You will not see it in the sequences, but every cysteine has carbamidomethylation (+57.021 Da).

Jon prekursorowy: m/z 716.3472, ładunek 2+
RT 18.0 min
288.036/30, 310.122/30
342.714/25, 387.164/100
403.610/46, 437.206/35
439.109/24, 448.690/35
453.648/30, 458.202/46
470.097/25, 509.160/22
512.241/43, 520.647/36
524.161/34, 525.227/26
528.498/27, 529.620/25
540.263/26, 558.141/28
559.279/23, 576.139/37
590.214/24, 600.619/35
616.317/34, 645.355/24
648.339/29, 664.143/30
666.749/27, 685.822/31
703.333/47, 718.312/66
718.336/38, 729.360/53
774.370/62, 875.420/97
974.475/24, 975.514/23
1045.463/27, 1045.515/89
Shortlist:
#1 SNNAAVTADGGEIGR	85%
Modifications: none
Theoretical neutral mass: 1430.6750 Da
Mass error: +3.4 ppm
Matched intensity: 34%
Bonds covered: 5 of 14
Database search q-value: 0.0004
Protein: Cobyric acid synthase (cobQ, A0A0H3C8A6)
Location: 42-56
Specificity: one end was not made by the enzyme
Stretches of unproven order: S1-A4, D9-R15
Ions assigned:
387.164: b4
875.420: y9
1045.515: y11
774.370: y8
729.360: b8
703.333: y7
458.202: b5
974.475: y10

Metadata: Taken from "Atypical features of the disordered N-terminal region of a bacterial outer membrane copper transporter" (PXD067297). The biological source of the sample is Caulobacter vibrioides NA1000. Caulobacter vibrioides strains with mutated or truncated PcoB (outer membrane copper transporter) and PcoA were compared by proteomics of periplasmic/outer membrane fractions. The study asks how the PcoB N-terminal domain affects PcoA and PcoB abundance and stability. The sample: strain: NA1000; medium: PYE. The proteins were cleaved with trypsin. Analysis was carried out on timsTOF Pro.